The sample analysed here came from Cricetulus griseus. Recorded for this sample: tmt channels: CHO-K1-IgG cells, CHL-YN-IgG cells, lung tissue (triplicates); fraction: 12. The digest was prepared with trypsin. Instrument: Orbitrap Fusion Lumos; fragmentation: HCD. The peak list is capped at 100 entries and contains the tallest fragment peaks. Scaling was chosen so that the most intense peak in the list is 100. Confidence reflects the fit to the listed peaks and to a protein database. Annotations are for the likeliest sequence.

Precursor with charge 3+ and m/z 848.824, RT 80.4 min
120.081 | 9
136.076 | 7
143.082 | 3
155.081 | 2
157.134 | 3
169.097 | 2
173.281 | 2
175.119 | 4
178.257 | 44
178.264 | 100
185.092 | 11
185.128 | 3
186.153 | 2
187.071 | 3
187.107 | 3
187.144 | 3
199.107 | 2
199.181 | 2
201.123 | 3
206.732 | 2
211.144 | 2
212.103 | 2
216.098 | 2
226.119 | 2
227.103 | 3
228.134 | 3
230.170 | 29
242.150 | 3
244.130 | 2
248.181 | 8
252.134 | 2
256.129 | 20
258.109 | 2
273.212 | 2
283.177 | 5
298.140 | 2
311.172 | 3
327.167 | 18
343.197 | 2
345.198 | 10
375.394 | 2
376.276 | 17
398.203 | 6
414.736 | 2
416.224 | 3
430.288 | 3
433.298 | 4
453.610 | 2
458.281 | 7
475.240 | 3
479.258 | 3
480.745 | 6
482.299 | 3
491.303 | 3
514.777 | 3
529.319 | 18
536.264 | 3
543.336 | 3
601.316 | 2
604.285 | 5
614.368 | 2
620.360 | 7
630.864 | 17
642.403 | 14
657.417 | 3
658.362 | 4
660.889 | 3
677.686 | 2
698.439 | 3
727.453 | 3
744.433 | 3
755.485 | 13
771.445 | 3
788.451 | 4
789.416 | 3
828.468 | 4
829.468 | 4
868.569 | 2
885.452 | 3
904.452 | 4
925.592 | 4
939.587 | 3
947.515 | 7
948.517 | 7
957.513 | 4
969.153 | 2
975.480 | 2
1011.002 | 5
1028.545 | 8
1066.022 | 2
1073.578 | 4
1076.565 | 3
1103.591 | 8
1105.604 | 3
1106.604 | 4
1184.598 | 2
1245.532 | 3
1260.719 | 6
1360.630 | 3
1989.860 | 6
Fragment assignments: {"y1": 376.276, "y2": 491.303, "y4++": 482.299, "y7": 1260.719, "y7++": 630.864, "b1": 345.198, "b2": 458.281, "b3": 529.319, "b4": 642.403, "b5": 755.485, "b6": 868.569, "b7": 925.592, "a2": 430.288, "whole tag": 230.170}
Sequences that fit:
#1 (+229.16)-DLAILLGMLDPAEK(+229.16)DDK(+229.16), 99%
Mods: a TMT 6/10/11-plex tag on the N-terminus, a TMT 6/10/11-plex tag on K14 and a TMT 6/10/11-plex tag on K17; Formula: C105[13C]12H197N22[15N]3O34S; Calculated monoisotopic mass: 2543.4489 Da; Explained intensity: 23%; Backbone bonds with an ion: 11 of 16; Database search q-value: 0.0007; Order not shown by the fragments: M8-D10, P11-E13, K14-D15